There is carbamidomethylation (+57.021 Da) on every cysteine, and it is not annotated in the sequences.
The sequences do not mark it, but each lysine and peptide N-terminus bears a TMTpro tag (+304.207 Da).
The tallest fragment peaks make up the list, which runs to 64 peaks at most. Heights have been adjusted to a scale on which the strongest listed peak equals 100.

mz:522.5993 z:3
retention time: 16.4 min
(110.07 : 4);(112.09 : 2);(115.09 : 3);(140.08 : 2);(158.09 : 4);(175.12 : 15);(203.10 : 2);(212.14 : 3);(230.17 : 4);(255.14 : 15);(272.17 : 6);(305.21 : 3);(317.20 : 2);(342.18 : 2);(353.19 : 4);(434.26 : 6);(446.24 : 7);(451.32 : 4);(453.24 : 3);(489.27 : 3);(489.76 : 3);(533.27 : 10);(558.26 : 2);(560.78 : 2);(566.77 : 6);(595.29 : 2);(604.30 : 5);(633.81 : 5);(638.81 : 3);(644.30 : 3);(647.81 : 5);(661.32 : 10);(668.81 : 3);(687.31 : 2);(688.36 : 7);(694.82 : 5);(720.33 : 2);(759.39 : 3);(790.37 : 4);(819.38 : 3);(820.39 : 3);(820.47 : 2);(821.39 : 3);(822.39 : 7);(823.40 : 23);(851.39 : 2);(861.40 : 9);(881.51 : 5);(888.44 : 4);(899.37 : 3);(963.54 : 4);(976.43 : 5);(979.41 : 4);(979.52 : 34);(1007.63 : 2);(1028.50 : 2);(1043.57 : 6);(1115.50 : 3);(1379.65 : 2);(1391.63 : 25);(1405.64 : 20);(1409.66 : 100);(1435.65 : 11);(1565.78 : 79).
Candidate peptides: {"ERDAEQSSSPR": 0.99}
Mods: only the fixed ones
Error: -0.3 ppm
Explained intensity: 43%
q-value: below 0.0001
Protein's organism: Mus musculus
Annotation: {"y1": 175.12, "y2": 272.17, "y4": 446.24, "y5": 533.27, "y6": 661.32, "y7": 790.37, "y8": 861.40, "y9": 976.43, "y10²⁺": 566.77, "b1": 434.26, "b3²⁺": 353.19, "b5²⁺": 453.24, "b7²⁺": 560.78, "b8²⁺": 604.30, "b9²⁺": 647.81, "y1-NH3": 158.09, "y2-NH3": 255.14, "y3-NH3": 342.18, "y6-NH3": 644.30, "y10-NH3": 1115.50, "y10-NH3²⁺": 558.26, "b3-NH3": 688.36, "b4-NH3": 759.39, "b5-NH3": 888.44, "b8-H2O²⁺": 595.29, "b9-H2O²⁺": 638.81, "prec": 1565.78, "imm R-NH3": 112.09, "intact tag": 305.21}

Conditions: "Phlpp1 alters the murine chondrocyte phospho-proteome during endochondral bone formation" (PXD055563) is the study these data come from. Sample source (organism): Mus musculus. The digesting enzyme was trypsin. What were the spectra measured on? Orbitrap Fusion Lumos.